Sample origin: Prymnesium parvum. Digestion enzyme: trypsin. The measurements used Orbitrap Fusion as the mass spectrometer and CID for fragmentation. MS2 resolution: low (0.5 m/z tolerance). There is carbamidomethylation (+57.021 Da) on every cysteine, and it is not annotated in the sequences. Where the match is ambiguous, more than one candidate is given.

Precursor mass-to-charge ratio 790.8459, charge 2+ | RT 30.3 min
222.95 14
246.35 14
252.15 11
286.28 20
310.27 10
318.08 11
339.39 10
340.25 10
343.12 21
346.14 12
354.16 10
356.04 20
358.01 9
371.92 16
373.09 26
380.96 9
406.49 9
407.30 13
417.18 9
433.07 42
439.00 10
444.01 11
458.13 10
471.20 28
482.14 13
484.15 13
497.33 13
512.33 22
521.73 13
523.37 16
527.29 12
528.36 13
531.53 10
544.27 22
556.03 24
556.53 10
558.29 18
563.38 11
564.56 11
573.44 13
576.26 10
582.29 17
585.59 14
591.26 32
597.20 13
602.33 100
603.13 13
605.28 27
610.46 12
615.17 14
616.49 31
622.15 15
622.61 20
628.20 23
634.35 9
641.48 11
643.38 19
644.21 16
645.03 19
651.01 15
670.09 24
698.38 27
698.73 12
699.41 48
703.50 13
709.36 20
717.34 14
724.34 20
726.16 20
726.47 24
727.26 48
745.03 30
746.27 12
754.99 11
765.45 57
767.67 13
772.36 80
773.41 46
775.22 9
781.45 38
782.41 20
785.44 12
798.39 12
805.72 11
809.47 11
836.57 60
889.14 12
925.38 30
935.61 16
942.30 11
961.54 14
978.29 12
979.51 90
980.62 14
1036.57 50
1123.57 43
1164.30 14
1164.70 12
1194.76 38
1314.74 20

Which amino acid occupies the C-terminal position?
It is arginine (R).

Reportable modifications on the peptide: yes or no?
None.

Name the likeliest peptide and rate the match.
AEEGASAEAYGQQNR
Chance of being right: 99%

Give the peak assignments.
- y3, 417.18
- b5, 458.13
- b6-H2O or y4-H2O, 527.29
- y5, 602.33
- y5 M+1, 603.13
- b7, 616.49
- y6, 765.45
- precursor-H2O++, 781.45
- b9-H2O, 798.39
- y7, 836.57
- b10-H2O, 961.54
- b10, 979.51
- b10 M+1, 980.62
- y9, 1036.57
- y10, 1123.57
- b12, 1164.70
- y11, 1194.76

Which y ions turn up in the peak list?
y3, y5, y6, y7, y9, y10 and y11.

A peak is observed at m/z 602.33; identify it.
Peak at m/z 602.33, assigned y5: the last 5 residues (GQQNR), charge 1+.

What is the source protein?
peptidylprolyl isomerase (AB1Y20_001246, A0AB34KAJ0), residues 15 to 29; number of other genes with the same peptide: 1.

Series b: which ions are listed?
b5, b7, b10 and b12.